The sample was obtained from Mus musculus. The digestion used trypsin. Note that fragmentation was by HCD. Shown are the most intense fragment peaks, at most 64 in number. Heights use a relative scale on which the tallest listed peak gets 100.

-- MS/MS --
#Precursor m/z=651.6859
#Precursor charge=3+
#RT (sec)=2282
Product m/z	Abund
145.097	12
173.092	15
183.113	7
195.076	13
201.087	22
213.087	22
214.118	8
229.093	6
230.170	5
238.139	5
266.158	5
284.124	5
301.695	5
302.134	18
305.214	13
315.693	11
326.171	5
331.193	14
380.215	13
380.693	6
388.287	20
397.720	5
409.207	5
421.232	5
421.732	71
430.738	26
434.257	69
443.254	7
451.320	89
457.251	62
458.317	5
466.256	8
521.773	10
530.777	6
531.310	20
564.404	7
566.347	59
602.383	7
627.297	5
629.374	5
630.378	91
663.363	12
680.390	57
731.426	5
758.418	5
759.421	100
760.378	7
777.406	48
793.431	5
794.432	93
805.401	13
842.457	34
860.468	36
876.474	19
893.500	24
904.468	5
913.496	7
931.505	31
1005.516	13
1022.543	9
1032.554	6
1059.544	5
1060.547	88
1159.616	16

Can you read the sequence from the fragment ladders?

With m/z 651.6859 and charge 3+, the precursor has a neutral mass of 1952.036 Da.

y ladder, read from the C-terminal end, beginning with water plus a proton (19.018):
y1 451.320: +432.302 = K(+304.21)
y2 566.347: +115.027 = D
y3 680.390: +114.043 = N
y4 794.432: +114.042 = N
y5 893.500: +99.068 = V
y6 1022.543: +129.043 = E
Beyond the last y ion, up to the whole peptide (MH+): 930.50 = an open gap

Starting from a proton (1.007), the b series reads from the N-terminus:
b1 434.257: +433.250 = E with the terminal +304.21
b2 531.310: +97.053 = P
b3 630.378: +99.068 = V
b4 759.421: +129.043 = E
b5 860.468: +101.047 = T
b6 931.505: +71.037 = A
b7 1060.547: +129.042 = E
b8 1159.616: +99.069 = V

The spectrum matches [TMTpro]-EPVETAEVNNDK[TMTpro], whose calculated mass is 1952.035 Da.

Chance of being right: 0.99
Peak assignments:
y1+	451.320
y2+	566.347
y3+	680.390
y4+	794.432
y4++	397.720
y5+	893.500
y6+	1022.543
b1+	434.257
b2+	531.310
b3+	630.378
b4+	759.421
b5+	860.468
b6+	931.505
b7+	1060.547
b8+	1159.616
y3-NH3+	663.363
y4-NH3+	777.406
y5-NH3+	876.474
y6-NH3+	1005.516
b5-H2O+	842.457
b6-H2O+	913.496
a3+	602.383
a4+	731.426
a7+	1032.554
int. TA-CO	145.097
int. TA	173.092
int. AE	201.087
int. VN	214.118
int. NN	229.093
int. ETA-H2O	284.124
int. ETA	302.134
int. PVE	326.171
int. PVETAE	627.297
tag ion	305.214